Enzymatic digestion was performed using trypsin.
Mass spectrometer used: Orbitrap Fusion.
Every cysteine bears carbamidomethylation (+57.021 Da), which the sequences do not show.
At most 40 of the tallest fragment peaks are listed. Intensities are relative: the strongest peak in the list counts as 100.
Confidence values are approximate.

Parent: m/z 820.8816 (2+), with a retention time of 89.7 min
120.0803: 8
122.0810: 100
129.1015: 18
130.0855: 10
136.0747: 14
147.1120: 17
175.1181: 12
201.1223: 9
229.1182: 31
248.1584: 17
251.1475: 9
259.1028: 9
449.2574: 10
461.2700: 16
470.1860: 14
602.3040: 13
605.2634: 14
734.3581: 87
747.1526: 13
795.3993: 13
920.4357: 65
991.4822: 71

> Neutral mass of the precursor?
1639.749 Da, i.e. (m/z − 1.00728) × 2.

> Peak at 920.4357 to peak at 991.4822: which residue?
The gap amounts to 71.0465; the matching residue is alanine (A) at residue mass 71.0371.

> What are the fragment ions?
| m/z | ion |
|---|---|
| 147.1120 | y1 +K |
| 248.1584 | y2 +T |
| 461.2700 | y4 +NV |
| 734.3581 | y7 +GSE |
| 920.4357 | y8 +W |
| 991.4822 | y9 +A |
| 229.1182 | b2 +LD |
| 129.1015 | y1-H2O |
| 130.0855 | y1-NH3 |
| 470.1860 | b5-NH3 |
| 201.1223 | a2 |
| 259.1028 | int(SGN) |
| 136.0747 | immonium Y |

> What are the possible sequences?
LDSGNYAWGSENVTK (0.99)

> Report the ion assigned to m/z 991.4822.
You are looking at y9 at m/z 991.4822, which corresponds to the last 9 residues (AWGSENVTK), charge 1+.